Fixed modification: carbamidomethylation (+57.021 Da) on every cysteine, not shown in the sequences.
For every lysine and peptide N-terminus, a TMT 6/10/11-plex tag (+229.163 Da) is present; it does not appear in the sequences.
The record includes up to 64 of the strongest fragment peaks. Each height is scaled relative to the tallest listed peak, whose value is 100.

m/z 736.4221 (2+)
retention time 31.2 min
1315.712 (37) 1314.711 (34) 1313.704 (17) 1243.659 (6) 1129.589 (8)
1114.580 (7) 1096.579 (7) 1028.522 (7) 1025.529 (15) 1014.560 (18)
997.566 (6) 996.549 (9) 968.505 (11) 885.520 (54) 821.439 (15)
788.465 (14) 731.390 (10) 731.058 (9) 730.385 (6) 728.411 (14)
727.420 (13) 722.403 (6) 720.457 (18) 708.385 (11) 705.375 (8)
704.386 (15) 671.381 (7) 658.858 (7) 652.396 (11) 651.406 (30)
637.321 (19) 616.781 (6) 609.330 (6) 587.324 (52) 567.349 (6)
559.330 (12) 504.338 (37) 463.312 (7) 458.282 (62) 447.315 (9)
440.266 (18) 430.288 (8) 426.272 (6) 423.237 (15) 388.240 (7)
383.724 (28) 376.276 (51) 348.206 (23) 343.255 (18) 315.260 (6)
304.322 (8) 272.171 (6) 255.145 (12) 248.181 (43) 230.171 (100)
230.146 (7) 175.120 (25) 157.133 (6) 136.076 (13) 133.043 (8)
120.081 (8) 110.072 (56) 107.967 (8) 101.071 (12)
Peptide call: LDEPHFGAK
ID confidence: almost certain, 99%
Alternative assignments: n/a
PTMs: only the fixed ones; Elemental formula: C62[13C]8H108N14[15N]2O18; Matched intensity: 55%; Organism: Rattus norvegicus; Observed mass: 1470.830 Da; Stretches of unproven order: none
Assignments:
1315.712 (37)(n/a) 1314.711 (34)(n/a) 1313.704 (17)(n/a) 1243.659 (6)(n/a) 1129.589 (8)(y_8)
1114.580 (7)(n/a) 1096.579 (7)(b_8) 1028.522 (7)(n/a) 1025.529 (15)(b_7) 1014.560 (18)(y_7)
997.566 (6)(n/a) 996.549 (9)(y_7-H2O) 968.505 (11)(b_6) 885.520 (54)(y_6) 821.439 (15)(b_5)
788.465 (14)(y_5) 731.390 (10)(n/a) 731.058 (9)(n/a) 730.385 (6)(n/a) 728.411 (14)(n/a)
727.420 (13)(parent-H2O^2) 722.403 (6)(n/a) 720.457 (18)(n/a) 708.385 (11)(n/a) 705.375 (8)(n/a)
704.386 (15)(n/a) 671.381 (7)(n/a) 658.858 (7)(n/a) 652.396 (11)(n/a) 651.406 (30)(y_4)
637.321 (19)(n/a) 616.781 (6)(n/a) 609.330 (6)(n/a) 587.324 (52)(b_3) 567.349 (6)(n/a)
559.330 (12)(a_3) 504.338 (37)(y_3) 463.312 (7)(n/a) 458.282 (62)(b_2) 447.315 (9)(y_2)
440.266 (18)(b_2-H2O) 430.288 (8)(a_2) 426.272 (6)(n/a) 423.237 (15)(n/a) 388.240 (7)(n/a)
383.724 (28)(n/a) 376.276 (51)(y_1) 348.206 (23)(n/a) 343.255 (18)(b_1) 315.260 (6)(a_1)
304.322 (8)(n/a) 272.171 (6)(n/a) 255.145 (12)(n/a) 248.181 (43)(n/a) 230.171 (100)(tag ion)
230.146 (7)(n/a) 175.120 (25)(n/a) 157.133 (6)(n/a) 136.076 (13)(n/a) 133.043 (8)(n/a)
120.081 (8)(Imm-F) 110.072 (56)(Imm-H) 107.967 (8)(n/a) 101.071 (12)(n/a)

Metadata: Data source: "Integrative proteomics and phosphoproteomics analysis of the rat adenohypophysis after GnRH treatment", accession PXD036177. organism=Rattus norvegicus. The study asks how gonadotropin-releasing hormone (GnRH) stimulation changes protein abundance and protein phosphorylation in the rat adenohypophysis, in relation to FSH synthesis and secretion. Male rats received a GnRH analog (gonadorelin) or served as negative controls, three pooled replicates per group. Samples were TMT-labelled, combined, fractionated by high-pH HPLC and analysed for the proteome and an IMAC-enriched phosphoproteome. Recorded for this sample: material: adenohypophysis; multiplexed conditions: negative control and GnRH (gonadorelin) treated. Protease: trypsin. MS instrument: Q Exactive HF | fragmentation: HCD.